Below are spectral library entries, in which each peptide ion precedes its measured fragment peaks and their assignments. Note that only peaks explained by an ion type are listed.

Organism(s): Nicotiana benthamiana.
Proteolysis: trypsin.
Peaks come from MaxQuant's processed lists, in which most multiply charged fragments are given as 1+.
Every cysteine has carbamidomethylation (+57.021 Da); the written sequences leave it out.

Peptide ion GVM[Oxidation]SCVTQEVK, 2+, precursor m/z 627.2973
129.10 95 a2
130.09 15 y1-17
147.11 37 y1
157.10 53 b2
207.08 10 int. M[Oxidation]S-28
230.11 5 int. TQ
235.07 17 int. M[Oxidation]S
240.13 7 b3-64
246.18 25 y2
304.13 30 b3
357.18 7 int. QEV
357.21 13 y3-18
359.15 11 int. TQE
375.22 14 y3
395.10 10 int. M[Oxidation]SC
458.22 10 int. VTQE
486.25 9 y4-17
503.28 16 y4
540.25 12 y9-18^2
604.33 75 y5
703.40 39 y6
863.43 52 y7
932.45 14 y8-18
950.46 100 y8
1033.50 38 y9-64
1080.47 11 y9-17
1097.50 40 y9
Probability: 0.99

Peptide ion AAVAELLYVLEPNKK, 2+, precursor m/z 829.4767
115.09 5 a2
129.10 13 y1-18
130.09 6 y1-17
136.08 12 imm. Y
143.08 15 b2
147.11 11 y1
171.11 8 int. AV
199.18 8 int. LL-28
201.09 9 int. AE
212.10 10 int. PN
215.14 6 int. EL-28
227.18 6 int. LL
242.15 40 b3
243.13 6 int. EL
275.21 6 y2
300.16 6 int. VAE
313.19 15 b4
314.17 15 int. AEL
340.20 28 int. PNK
371.19 6 int. AVAE
414.23 8 a5
442.23 21 b5
486.30 100 y4
527.32 8 a6
537.30 5 b6-18
555.31 34 b6
597.33 15 y5-18
615.34 24 y5
668.40 15 b7
728.43 41 y6
827.50 39 y7
831.46 11 b8
930.53 7 b9
990.56 100 y8
1103.65 62 y9
1216.73 37 y10
1345.77 17 y11
1416.81 24 y12
1657.95 20 precursor
Probability: 0.99

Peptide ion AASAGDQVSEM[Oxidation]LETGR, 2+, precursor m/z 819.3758
101.07 5 imm. Q
115.09 8 a2
131.08 4 int. AS-28
143.08 18 b2
159.08 12 int. AS
175.12 13 y1
212.10 29 b3-18
230.11 19 b3
232.14 16 y2
244.09 14 int. DQ
283.14 15 b4-18
301.11 10 int. GDQ
331.12 14 int. SAGD
333.19 28 y3
372.15 6 int. AGDQ
455.19 6 b6-18
462.23 21 y4
473.20 7 b6
575.31 13 y5
583.25 7 b7-18
601.26 7 b7
658.35 10 y6-64
682.31 7 b8-18
722.35 16 y6
787.39 6 y7-64
851.39 16 y7
874.42 69 y8-64
920.41 4 y8-18
938.42 100 y8
973.49 20 y9-64
1037.49 41 y9
1101.55 9 y10-64
1147.54 4 y10-18
1148.52 6 y10-17
1165.55 16 y10
1216.58 7 y11-64
1273.60 23 y12-64
1280.58 10 y11
1337.60 24 y12
Probability: 0.99

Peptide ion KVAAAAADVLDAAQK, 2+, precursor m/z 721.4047
101.07 7 imm. Q
129.10 87 y1-18
130.09 8 y1-17
147.11 18 y1
228.17 10 b2
258.14 8 y2-17
275.17 7 y2
282.18 8 b3-17
299.21 7 b3
346.21 7 y3
370.24 8 b4
417.25 21 y4
441.28 12 b5
512.32 10 b6
532.27 10 y5
583.36 6 b7
645.36 8 y6
698.38 7 b8
744.42 11 y7
859.45 10 y8
860.45 10 y8 M+1
930.49 23 y9
1001.53 32 y10
1025.56 14 b11
1072.56 26 y11
1096.60 7 b12
1143.60 17 y12
1167.64 8 b13
1214.64 51 y13
1313.71 12 y14
1441.80 100 precursor
Probability: 0.99

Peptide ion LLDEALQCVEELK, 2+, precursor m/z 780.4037
102.06 4 imm. E
129.10 14 y1-18
130.09 13 y1-17
147.11 24 y1
157.13 4 int. AL-28
185.13 4 int. AL
199.18 100 a2
201.09 6 int. EA
201.12 6 int. LD-28
217.08 7 int. DE-28
227.18 36 b2
229.12 15 int. LD
242.15 4 int. LQ
245.08 20 int. DE
259.09 5 int. EE
260.20 18 y2
314.17 6 int. EAL
316.11 43 int. DEA
342.20 30 b3
358.16 12 int. LDE
371.23 10 y3-18
389.24 10 y3
429.20 27 int. LDEA
471.24 7 b4
500.27 3 y4-18
514.29 7 a5
518.19 5 int. CVEE
518.28 18 y4
542.28 17 b5
617.35 12 y5
777.38 41 y6
887.43 7 y7-18
888.41 25 y7-17
905.44 49 y7
1018.52 63 y8
1089.56 38 y9
1218.60 21 y10
1315.62 4 y11-18
1316.61 3 y11-17
1333.63 70 y11
Probability: 0.99

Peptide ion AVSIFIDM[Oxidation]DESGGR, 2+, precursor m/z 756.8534
120.08 37 imm. F
143.12 39 a2
169.10 6 int. VS-18
171.11 40 b2
173.13 33 int. SI-28
175.12 15 y1
187.11 5 int. VS
201.12 20 int. SI
229.12 4 int. ID
233.16 21 int. IF-28
240.13 50 b3-18
258.14 46 b3
261.16 15 int. IF
289.16 7 y3
343.23 7 a4
348.19 16 int. SIF
353.22 36 b4-18
371.23 11 b4
376.19 12 y4
500.29 5 b5-18
505.24 15 y5
518.30 5 b5
620.26 14 y6
703.30 15 y7-64
767.30 23 y7
818.33 40 y8-64
882.33 82 y8
931.41 39 y9-64
995.41 65 y9
1078.48 67 y10-64
1142.48 100 y10
1191.56 5 y11-64
1255.56 6 y11
1278.59 20 y12-64
1342.59 18 y12
Probability: 0.99